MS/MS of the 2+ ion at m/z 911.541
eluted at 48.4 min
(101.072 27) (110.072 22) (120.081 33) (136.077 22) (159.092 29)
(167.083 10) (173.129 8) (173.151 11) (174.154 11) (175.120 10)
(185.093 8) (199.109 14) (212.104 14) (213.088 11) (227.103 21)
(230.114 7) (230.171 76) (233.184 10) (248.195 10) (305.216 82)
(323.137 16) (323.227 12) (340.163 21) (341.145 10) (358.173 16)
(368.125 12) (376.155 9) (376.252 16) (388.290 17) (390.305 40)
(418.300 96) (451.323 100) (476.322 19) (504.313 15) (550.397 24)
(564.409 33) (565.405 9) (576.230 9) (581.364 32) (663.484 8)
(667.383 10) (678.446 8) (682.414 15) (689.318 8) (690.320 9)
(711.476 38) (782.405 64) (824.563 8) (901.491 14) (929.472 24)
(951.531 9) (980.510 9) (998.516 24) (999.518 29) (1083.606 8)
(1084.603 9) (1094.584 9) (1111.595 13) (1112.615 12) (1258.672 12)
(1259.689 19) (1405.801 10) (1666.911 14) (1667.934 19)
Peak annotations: y1 = 451.323; y2 = 564.409; y3 = 711.476; y4 = 824.563; b1 = 418.300; b2 = 581.364; b3 = 682.414; b6 = 998.516; b7 = 1111.595; b8 = 1258.672; b6-H2O = 980.510; b7-NH3 = 1094.584; a1 = 390.305; a7 = 1083.606; imm(F) = 120.081; imm(Y) = 136.077; tag ion = 305.216; b6 iso1 = 999.518; a7 iso1 = 1084.603
Putative IDs:
  [TMTpro]-LYTNDSIFLK[TMTpro] | confident, 99%
Formula: C73[13C]14H138N14[15N]4O23
Calculated monoisotopic mass: 1821.0533 Da
Cleavages seen: 7 of 9
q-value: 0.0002
Source protein: LysM and putative peptidoglycan-binding domain-containing protein 1 (Lysmd1, Q9D0E3)
Location: 70-79
Observed mass: 1821.067 Da
Order taken from the database: N4-S6

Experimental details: Sampled organism(s): Mus musculus. Conditions of this sample: material: medial prefrontal cortex. The proteins underwent trypsin digestion. Acquisition was done on Orbitrap Fusion Lumos.